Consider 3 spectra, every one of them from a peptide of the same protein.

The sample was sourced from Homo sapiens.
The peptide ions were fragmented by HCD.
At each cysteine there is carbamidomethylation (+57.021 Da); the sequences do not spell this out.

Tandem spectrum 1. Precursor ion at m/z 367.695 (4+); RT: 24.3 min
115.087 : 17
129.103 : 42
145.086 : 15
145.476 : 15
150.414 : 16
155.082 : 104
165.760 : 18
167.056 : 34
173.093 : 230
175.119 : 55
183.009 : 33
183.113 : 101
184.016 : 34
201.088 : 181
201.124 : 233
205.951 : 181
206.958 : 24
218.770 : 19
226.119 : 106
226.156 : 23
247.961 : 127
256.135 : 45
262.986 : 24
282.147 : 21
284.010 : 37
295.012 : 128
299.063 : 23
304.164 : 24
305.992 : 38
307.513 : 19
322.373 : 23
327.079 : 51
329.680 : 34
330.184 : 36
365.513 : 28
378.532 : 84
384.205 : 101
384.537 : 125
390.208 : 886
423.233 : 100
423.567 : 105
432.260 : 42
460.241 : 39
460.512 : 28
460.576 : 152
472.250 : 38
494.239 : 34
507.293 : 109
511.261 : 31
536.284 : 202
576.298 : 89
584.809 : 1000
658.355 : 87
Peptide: AEVPQREPEKER - almost certain, 99%
Assigned peaks:
175.119 y1
304.164 y2
432.260 y3
658.355 y5
329.680 y5 2+
472.250 y7 2+
536.284 y8 2+
584.809 y9 2+
390.208 y9 3+
423.233 y10 3+
201.088 b2
576.298 y9-NH3 2+
282.147 b3-H2O
173.093 a2
226.119 int. PQ
511.261 int. PQRE
423.567 y10 3+ M+1

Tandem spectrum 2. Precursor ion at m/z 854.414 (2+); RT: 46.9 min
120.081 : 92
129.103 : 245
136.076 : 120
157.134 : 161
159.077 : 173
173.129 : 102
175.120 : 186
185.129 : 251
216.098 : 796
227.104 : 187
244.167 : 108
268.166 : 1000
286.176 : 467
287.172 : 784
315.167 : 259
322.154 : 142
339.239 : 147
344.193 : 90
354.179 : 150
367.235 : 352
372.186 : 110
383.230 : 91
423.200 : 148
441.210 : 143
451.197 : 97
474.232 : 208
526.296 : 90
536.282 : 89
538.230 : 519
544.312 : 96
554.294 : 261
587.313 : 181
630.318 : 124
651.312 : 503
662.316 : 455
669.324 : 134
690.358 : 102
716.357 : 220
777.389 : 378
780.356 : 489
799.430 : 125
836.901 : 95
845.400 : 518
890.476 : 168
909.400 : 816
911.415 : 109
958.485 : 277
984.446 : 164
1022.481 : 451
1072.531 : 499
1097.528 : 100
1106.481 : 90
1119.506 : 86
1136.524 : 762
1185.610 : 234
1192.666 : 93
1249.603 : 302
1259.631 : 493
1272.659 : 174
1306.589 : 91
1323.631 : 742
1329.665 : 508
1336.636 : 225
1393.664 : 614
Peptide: TGGVGSLNLEELSEM(ox)R - almost certain, 99%
Assigned peaks:
175.120 y1
322.154 y2
451.197 y3
538.230 y4
651.312 y5
780.356 y6
909.400 y7
1022.481 y8
1136.524 y9
1249.603 y10
1336.636 y11
1393.664 y12
159.077 b2
216.098 b3
315.167 b4
372.186 b5
799.430 b9
474.232 y4-CH4SO
587.313 y5-CH4SO
716.357 y6-CH4SO
958.485 y8-CH4SO
1072.531 y9-CH4SO
1119.506 y9-NH3
1185.610 y10-CH4SO
1329.665 y12-CH4SO
354.179 b5-H2O
441.210 b6-H2O
554.294 b7-H2O
669.324 b8-NH3
287.172 a4
344.193 a5
845.400 p-H2O 2+

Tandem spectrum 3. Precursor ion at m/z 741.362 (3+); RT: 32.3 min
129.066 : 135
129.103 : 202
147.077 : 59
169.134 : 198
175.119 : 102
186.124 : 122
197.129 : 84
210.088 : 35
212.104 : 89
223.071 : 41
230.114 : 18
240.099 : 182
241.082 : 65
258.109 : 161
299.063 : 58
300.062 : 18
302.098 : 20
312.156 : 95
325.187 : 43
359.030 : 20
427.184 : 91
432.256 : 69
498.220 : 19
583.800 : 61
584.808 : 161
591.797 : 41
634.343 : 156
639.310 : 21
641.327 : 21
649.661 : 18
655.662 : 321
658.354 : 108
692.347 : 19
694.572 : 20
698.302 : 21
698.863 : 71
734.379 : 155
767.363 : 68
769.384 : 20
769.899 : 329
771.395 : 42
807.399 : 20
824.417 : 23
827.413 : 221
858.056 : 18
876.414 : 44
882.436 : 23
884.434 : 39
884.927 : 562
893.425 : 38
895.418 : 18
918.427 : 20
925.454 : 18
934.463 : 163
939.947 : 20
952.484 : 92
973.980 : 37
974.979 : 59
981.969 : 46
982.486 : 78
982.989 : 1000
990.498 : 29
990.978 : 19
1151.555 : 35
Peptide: EQPVDDAAEVPQREPEKER - almost certain, 99%
Assigned peaks:
175.119 y1
432.256 y3
658.354 y5
584.808 y9 2+
634.343 y10 2+
698.863 y11 2+
734.379 y12 2+
769.899 y13 2+
827.413 y14 2+
884.927 y15 2+
934.463 y16 2+
982.989 y17 2+
655.662 y17 3+
258.109 b2
641.327 y5-NH3
769.384 y6-H2O
876.414 y15-NH3 2+
925.454 y16-H2O 2+
973.980 y17-H2O 2+
240.099 b2-H2O
241.082 b2-NH3
230.114 a2
169.134 int. PV-CO
197.129 int. PV
302.098 int. DDA
312.156 int. PVD
325.187 int. QPV
427.184 int. PVDD
498.220 int. PVDDA

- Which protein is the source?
  Protein OS-9 (OS9, Q13438).

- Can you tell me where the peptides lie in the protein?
  TGGVGSLNLEELSEMR (25-40), EQPVDDAAEVPQREPEKER (386-404), AEVPQREPEKER (393-404).

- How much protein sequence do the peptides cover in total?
  35 of its 667 residues (5%).